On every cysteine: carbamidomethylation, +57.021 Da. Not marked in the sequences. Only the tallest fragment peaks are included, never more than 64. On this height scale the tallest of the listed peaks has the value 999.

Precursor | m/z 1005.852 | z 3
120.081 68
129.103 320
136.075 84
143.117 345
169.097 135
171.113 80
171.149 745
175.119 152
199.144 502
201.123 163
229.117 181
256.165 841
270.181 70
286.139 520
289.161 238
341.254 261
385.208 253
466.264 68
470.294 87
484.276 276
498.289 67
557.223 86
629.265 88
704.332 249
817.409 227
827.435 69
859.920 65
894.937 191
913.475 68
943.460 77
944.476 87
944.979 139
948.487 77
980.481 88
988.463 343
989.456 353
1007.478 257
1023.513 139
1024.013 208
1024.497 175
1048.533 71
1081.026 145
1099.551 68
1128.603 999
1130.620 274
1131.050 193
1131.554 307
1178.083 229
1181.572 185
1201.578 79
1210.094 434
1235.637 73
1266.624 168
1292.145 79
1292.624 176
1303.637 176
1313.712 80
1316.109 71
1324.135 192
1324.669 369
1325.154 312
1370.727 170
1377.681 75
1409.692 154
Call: VVGIDLGTTNSAVAAM[+15.9949]EGGKPTIITNAEGGR
Estimated confidence: secure, 99%
Alternative assignments: none
Mods: oxidation on M16; Calculated mass: 3014.5343 Da; Matched intensity: 64%; Bonds covered: 17 of 30; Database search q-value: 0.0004; From protein: Uncharacterized protein (D9Q98_000331, A0A9D4TXZ2); Residues: 48-78; Protein's organism: Chlorella vulgaris; Stretches of unproven order: T9-N10, S11-A12, A14-E17, G19-K20, P21-I23, T25-E28
Peak labels:
* 143.117 = internal-GI-CO
* 171.113 = internal-GI
* 171.149 = a2
* 175.119 = y1
* 199.144 = b2
* 201.123 = internal-ID-CO
* 229.117 = internal-ID
* 256.165 = b3
* 270.181 = internal-VGI
* 286.139 = internal-GID
* 289.161 = y3
* 385.208 = internal-VGID
* 466.264 = b5-H2O
* 484.276 = b5
* 704.332 = y7
* 817.409 = y8
* 894.937 = y18(2+)
* 913.475 = y9-NH3
* 944.476 = b20(2+)
* 944.979 = b20(2+)+i
* 1023.513 = y21(2+)
* 1024.013 = y21(2+)+i
* 1128.603 = b12
* 1131.050 = y23(2+)
* 1131.554 = y23(2+)+i
* 1181.572 = y24(2+)
* 1201.578 = y25-NH3(2+)
* 1210.094 = y25(2+)
* 1266.624 = y26(2+)
* 1292.145 = y27-CH4SO(2+)
* 1313.712 = y13
* 1324.135 = y27(2+)
* 1370.727 = y14

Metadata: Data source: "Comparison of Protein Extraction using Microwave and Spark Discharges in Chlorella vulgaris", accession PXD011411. Organism(s): Chlorella vulgaris. Conditions of this sample: material: whole cells; treatment: spark discharge; extract: pellet; time: directly processed. Peptides were produced with trypsin as the protease. The peptide ions were fragmented by HCD; the mass spectrometer was Q Exactive.